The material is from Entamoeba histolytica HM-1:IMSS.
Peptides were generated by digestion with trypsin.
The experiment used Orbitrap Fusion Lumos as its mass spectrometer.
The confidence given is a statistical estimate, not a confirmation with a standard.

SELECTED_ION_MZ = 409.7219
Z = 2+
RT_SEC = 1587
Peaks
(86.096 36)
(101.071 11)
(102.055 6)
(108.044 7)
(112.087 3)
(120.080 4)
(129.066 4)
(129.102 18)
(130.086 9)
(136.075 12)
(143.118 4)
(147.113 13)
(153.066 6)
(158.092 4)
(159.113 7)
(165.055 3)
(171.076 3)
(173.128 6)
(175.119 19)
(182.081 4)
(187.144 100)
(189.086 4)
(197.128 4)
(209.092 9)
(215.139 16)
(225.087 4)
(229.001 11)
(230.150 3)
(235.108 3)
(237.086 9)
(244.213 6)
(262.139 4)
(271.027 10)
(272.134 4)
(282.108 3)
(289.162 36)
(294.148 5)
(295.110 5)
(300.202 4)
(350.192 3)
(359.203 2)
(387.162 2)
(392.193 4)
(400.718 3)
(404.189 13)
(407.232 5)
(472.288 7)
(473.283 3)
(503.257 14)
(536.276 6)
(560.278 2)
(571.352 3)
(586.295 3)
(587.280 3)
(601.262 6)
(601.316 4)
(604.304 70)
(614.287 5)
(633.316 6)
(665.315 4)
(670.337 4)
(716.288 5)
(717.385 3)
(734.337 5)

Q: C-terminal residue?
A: Arginine [R].

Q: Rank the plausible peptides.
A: TLTVDNR
Confidence: almost certain

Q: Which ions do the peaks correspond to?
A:
  175.119 y1
  289.162 y2
  404.189 y3
  503.257 y4
  604.304 y5
  717.385 y6
  215.139 b2
  158.092 y1-NH3
  272.134 y2-NH3
  387.162 y3-NH3
  586.295 y5-H2O
  587.280 y5-NH3
  350.192 y6-H2O++
  197.128 b2-H2O
  187.144 a2
  400.718 precursor-H2O++
  86.096 immonium L/I
  112.087 immonium R-NH3

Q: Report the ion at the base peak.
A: The ion a2 accounts for m/z 187.144: the first 2 residues (TL), charge 1+, minus CO.